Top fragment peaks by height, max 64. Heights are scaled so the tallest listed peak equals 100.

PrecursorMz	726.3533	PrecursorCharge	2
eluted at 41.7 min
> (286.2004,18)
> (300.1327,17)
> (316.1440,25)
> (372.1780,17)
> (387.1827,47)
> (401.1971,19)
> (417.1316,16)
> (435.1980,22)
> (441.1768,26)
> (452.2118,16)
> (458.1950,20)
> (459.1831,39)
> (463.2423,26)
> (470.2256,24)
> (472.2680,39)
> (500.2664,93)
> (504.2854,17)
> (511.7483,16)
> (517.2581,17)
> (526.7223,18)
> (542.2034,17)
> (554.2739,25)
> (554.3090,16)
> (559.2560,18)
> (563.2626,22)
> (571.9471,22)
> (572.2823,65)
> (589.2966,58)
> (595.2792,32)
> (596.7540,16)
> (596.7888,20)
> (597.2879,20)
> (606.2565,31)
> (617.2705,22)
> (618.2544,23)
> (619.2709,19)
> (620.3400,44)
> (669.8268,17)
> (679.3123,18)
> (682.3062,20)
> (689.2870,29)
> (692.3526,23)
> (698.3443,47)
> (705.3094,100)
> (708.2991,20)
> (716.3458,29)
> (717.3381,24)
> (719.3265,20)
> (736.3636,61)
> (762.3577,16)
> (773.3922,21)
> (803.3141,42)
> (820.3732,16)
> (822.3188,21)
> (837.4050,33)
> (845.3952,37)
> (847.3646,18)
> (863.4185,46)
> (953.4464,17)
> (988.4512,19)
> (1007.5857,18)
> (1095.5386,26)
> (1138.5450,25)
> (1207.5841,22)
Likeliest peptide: VTDAIDTFGGGTANL 80%
Peak annotations: 387.1827 (b4), 401.1971 (y4-NH3), 500.2664 (b5), 589.2966 (y7), 597.2879 (b6-H2O), 698.3443 (b7-H2O), 716.3458 (b7), 717.3381 (precursor-H2O++), 719.3265 (y8-NH3), 736.3636 (y8), 820.3732 (y9-NH3), 837.4050 (y9), 845.3952 (b8-H2O), 863.4185 (b8)

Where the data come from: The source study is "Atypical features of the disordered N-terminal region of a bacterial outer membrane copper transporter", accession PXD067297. Species of origin: Caulobacter vibrioides NA1000. Proteins were proteolysed with trypsin. Mass spectrometer used: timsTOF Pro.